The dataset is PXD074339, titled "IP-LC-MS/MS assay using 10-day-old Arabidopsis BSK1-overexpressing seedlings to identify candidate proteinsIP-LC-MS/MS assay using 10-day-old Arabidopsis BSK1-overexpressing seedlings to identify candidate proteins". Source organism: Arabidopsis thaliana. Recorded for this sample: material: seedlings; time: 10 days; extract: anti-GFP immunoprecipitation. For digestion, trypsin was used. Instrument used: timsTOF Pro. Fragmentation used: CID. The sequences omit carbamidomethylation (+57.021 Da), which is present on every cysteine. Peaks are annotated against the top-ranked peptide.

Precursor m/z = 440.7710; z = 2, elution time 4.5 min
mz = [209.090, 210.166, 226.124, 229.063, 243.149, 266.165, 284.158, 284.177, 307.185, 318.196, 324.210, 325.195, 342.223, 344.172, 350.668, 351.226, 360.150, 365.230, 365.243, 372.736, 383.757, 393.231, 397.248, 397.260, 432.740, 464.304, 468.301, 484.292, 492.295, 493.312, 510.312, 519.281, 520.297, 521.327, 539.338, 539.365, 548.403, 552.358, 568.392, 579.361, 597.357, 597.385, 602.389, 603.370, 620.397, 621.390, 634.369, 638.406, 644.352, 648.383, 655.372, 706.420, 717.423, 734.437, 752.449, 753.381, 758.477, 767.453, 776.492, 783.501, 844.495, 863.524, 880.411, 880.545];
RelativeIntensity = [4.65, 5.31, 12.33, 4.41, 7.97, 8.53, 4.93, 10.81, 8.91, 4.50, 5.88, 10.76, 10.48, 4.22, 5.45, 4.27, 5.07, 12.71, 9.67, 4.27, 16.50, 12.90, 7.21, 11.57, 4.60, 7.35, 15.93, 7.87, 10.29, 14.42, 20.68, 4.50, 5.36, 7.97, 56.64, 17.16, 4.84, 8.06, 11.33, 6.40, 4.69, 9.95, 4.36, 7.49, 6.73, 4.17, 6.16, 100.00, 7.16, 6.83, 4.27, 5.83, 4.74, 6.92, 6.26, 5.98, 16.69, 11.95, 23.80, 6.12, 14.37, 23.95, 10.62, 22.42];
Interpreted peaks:
284.177 → y2 +HK
397.260 → y3 +I
468.301 → y4 +A
539.338 → y5 +A
638.406 → y6 +V
383.757 → y7^2+ +K
243.149 → b2 +NK
342.223 → b3 +V
484.292 → b5 +AA
597.385 → b6 +I
734.437 → b7 +H
266.165 → y2-H2O
621.390 → y6-NH3
226.124 → b2-NH3
324.210 → b3-H2O
325.195 → b3-NH3
579.361 → b6-H2O
717.423 → b7-NH3
880.545 → prec
393.231 → int. AAIH
Top hit: NKVAAIHK
Est. probability: 0.99
Competing matches: n/a
Calculated monoisotopic mass: 879.5290 Da
Precursor error: -1.8 ppm
Backbone bonds with an ion: 7 of 7
Order not shown by the fragments: none